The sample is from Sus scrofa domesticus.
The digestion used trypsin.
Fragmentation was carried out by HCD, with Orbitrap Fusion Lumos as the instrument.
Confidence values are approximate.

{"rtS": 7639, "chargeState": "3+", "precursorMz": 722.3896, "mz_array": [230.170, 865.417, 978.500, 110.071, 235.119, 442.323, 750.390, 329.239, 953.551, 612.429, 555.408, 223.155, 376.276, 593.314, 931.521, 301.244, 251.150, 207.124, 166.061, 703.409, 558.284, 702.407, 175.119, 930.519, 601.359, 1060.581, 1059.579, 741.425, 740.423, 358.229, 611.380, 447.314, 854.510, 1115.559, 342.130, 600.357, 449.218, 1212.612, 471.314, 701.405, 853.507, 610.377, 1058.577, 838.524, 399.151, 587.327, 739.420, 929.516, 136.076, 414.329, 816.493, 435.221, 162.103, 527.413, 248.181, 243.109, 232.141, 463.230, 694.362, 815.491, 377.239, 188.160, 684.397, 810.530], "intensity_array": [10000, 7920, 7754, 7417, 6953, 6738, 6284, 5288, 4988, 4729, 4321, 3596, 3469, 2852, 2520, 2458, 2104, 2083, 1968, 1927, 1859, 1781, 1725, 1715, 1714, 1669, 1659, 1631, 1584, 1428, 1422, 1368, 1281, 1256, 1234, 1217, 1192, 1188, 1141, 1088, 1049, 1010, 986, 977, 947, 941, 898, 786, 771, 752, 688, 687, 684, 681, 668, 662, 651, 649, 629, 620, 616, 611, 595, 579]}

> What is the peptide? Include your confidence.
* [TMT6plex]-VLLGPEDPHIDYNQLGR [99%]

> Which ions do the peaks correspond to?
110.071: immonium H
136.076: immonium Y
175.119: y1
207.124: int(PH-CO)
223.155: int(HI-CO)
230.170: cleaved tag
232.141: y2
235.119: int(PH)
243.109: int(NQ)
251.150: int(HI)
301.244: a1
329.239: b1
342.130: int(PED)
399.151: int(GPED)
414.329: a2
442.323: b2
463.230: int(DPHI)
527.413: a3
555.408: b3
558.284: y9²⁺
587.327: y5
612.429: b4
750.390: y6
810.530: a6
838.524: b6
865.417: y7
953.551: b7
978.500: y8
1115.559: y9
1212.612: y10

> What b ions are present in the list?
b1, b2, b3, b4, b6 and b7.

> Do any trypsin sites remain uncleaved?
Zero missed sites.

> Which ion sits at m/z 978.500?
At m/z 978.500 the ion is y8, which denotes the last 8 residues (IDYNQLGR), charge 1+.

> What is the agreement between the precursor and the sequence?
The calculated m/z comes out at 722.3899, for an error of -0.5 ppm.